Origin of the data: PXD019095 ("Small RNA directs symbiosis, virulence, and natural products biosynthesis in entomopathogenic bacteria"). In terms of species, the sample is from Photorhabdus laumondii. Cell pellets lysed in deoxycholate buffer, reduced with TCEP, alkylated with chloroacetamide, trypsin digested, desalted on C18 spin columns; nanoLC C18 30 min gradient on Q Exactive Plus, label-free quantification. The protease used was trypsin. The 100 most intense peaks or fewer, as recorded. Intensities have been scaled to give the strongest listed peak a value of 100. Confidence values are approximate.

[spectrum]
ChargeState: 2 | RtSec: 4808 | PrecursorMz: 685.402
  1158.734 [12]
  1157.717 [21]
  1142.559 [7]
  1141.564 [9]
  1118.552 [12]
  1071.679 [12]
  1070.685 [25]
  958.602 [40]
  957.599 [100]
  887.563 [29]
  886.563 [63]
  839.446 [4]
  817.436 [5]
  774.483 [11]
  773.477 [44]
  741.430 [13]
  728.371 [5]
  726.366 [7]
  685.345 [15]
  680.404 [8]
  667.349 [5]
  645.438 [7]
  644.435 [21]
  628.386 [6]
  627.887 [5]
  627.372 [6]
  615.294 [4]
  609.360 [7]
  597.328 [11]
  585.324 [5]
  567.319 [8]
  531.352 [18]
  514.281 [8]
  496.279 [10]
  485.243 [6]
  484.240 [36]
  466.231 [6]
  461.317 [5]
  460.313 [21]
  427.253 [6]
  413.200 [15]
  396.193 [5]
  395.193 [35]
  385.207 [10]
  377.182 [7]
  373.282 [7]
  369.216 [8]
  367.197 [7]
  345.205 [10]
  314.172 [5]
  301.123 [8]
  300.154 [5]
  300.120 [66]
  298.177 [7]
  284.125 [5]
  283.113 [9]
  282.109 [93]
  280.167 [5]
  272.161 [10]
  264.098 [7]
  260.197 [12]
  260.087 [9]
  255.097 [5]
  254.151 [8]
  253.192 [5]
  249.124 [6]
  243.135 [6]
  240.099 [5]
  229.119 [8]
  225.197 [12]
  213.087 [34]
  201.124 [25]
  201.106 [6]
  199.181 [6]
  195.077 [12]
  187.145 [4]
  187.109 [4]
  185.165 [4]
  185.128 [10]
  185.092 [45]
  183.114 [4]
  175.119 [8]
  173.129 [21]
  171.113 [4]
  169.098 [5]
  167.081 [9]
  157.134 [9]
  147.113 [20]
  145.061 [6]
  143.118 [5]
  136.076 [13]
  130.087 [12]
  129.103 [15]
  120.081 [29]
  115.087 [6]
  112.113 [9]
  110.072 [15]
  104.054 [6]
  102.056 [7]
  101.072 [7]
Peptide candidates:
1. DPSLALELASLLK (99%)
Mods: none
Calculated mass: 1368.7864 Da
Bond coverage: 12 of 12
Organism: Photorhabdus laumondii
Measured neutral mass: 1368.789 Da
Residues the ladder does not order: none
What each peak is: 102.056 -> E immonium; 129.103 -> y1-H2O; 130.087 -> y1-NH3; 147.113 -> y1; 157.134 -> LA-CO internal; 173.129 -> SL-CO internal; 183.114 -> SL-H2O internal; 185.092 -> a2; 185.128 -> LA internal; 195.077 -> b2-H2O; 201.124 -> SL internal; 213.087 -> b2; 243.135 -> LE internal; 254.151 -> SLA-H2O internal; 260.197 -> y2; 272.161 -> SLA internal; 280.167 -> PSL-H2O internal; 282.109 -> b3-H2O; 283.113 -> b3-H2O isotope; 298.177 -> PSL internal; 300.120 -> b3; 301.123 -> b3 isotope; 314.172 -> ALE internal; 369.216 -> PSLA internal; 373.282 -> y3; 385.207 -> a4; 395.193 -> b4-H2O; 396.193 -> b4-H2O isotope; 413.200 -> b4; 427.253 -> LALE internal; 460.313 -> y4; 461.317 -> y4 isotope; 466.231 -> b5-H2O; 484.240 -> b5; 485.243 -> b5 isotope; 531.352 -> y5; 597.328 -> b6; 627.887 -> y12++; 628.386 -> y12++ isotope; 644.435 -> y6; 645.438 -> y6 isotope; 726.366 -> b7; 773.477 -> y7; 774.483 -> y7 isotope; 839.446 -> b8; 886.563 -> y8; 887.563 -> y8 isotope; 957.599 -> y9; 958.602 -> y9 isotope; 1070.685 -> y10; 1071.679 -> y10 isotope; 1157.717 -> y11; 1158.734 -> y11 isotope